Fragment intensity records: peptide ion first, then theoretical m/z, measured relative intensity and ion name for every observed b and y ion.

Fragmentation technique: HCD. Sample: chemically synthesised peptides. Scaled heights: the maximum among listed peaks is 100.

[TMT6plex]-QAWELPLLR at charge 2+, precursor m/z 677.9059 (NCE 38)
175.119 100 y_1
288.203 8 y_2
358.229 72 b_1
429.266 38 b_2
498.340 23 y_4
611.424 38 y_5
615.345 18 b_3
740.466 9 y_6
744.388 63 b_4
857.472 45 b_5
926.546 14 y_7
954.525 3 b_6
997.583 26 y_8
1067.609 11 b_7
1180.693 5 b_8

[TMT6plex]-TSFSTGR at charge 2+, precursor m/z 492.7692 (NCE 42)
175.119 100 y_1
232.140 20 y_2
331.218 22 b_1
333.188 8 y_3
418.250 51 b_2
420.220 16 y_4
565.318 45 b_3
567.289 13 y_5
652.350 41 b_4
654.321 26 y_6
753.398 10 b_5

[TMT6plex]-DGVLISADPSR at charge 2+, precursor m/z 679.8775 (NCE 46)
175.119 59 y_1
262.151 6 y_2
345.197 22 b_1
359.204 100 y_3
402.219 37 b_2
501.287 53 b_3
614.371 33 b_4
727.455 6 b_5
814.487 3 b_6
1000.551 2 b_8
1014.558 2 y_10